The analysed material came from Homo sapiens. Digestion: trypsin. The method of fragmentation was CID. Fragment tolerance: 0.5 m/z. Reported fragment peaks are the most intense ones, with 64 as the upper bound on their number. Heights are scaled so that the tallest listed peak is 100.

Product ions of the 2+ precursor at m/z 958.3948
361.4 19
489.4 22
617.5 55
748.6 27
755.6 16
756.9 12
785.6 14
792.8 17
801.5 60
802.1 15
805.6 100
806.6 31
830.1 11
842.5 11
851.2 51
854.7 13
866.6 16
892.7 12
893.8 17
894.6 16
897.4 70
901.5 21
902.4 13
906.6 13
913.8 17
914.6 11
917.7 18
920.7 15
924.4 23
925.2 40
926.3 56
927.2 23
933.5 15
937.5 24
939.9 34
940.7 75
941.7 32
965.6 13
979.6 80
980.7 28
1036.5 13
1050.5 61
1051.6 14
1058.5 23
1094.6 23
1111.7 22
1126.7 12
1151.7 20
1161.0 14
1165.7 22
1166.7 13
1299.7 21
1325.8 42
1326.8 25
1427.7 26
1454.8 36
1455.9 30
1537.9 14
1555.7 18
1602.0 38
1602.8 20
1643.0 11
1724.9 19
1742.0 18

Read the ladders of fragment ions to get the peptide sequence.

The neutral mass calculated from the precursor m/z 958.3948 and charge 2+ is 1914.775 Da.

We read the y series from the C-terminus, starting from water plus a proton (19.018):
y(n) 361.4: +342.4 = a gap that fits R + W (order open)
y(n) 489.4: +128.0 = K/Q
y(n) 617.5: +128.1 = K/Q
y(n) 748.6: +131.1 = M
y(n) 805.6: +57.0 = G
y(n) 979.6: +174.0 = tentatively S + S
y(n) 1050.5: +70.9 = A
y(n) 1165.7: +115.2 = D
y(n) 1325.8: +160.1 = C(+57.02)
y(n) 1454.8: +129.0 = E
y(n) 1602.0: +147.2 = tentatively F, or M(+15.99)
Taking the last y ion from MH+ leaves 313.8 = a gap that fits K/Q + W (order open)

b series, N-terminal residue first, counted from a proton (1.007):
b(n) 866.6: +865.6 = an unresolved gap
b(n) 937.5: +70.9 = A
b(n) 1111.7: +174.2 = tentatively S + S
b(n) 1299.7: +188.0 = a gap that fits G + M, or S + T (order open)
b(n) 1427.7: +128.0 = K/Q
b(n) 1555.7: +128.0 = K/Q
From the end of the b ladder to the whole peptide (MH+, less water): 342.1 = a gap that fits R + W (order open)

These singly charged ions give only part of the sequence: <gap 313.8><gap 147.2>EC[Carbamidomethyl]DA<gap 174.2>GM(K/Q)(K/Q)<gap 342.4>.

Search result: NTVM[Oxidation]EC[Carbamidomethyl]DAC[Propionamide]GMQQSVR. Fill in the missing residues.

- NTV: calculated 314.159, observed 313.8
- M[Oxidation]: calculated 147.035, observed 147.2
- C[Propionamide]: calculated 174.046, observed 174.2
- SVR: calculated 342.202, observed 342.4
The peptide's calculated mass is 1914.769 Da.

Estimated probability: 90%
Assigned peaks:
361.4,y3
489.4,y4
617.5,y5
748.6,y6
805.6,y7
979.6,y8
1050.5,y9
1165.7,y10
1325.8,y11
1454.8,y12
1602.0,y13
801.5,y13^2+
851.2,y14^2+
901.5,y15^2+
866.6,b7
937.5,b8
1111.7,b9
1299.7,b11
1427.7,b12
1555.7,b13
892.7,y15-18^2+
1094.6,b9-17
1724.9,b15-17
806.6,y7 M+1
980.7,y8 M+1
1051.6,y9 M+1
1166.7,y10 M+1
1326.8,y11 M+1
1455.9,y12 M+1
1602.8,y13 M+1